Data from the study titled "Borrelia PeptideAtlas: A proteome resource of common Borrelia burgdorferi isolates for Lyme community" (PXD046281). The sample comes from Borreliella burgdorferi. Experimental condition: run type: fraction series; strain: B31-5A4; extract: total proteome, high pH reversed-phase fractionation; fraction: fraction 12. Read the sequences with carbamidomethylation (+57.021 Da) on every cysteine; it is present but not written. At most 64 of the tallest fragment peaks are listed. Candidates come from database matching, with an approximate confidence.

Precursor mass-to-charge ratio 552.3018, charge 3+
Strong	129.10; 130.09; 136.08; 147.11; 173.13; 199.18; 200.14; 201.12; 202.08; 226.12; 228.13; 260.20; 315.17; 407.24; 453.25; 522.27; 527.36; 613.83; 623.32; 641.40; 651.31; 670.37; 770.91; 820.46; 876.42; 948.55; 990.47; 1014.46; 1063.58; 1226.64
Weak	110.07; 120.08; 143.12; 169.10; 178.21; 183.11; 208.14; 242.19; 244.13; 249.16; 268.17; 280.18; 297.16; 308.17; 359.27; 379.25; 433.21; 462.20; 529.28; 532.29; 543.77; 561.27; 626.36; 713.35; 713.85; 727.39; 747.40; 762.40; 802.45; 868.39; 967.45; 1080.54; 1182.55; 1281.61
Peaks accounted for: no ion series assigned
Suggested sequence: unknown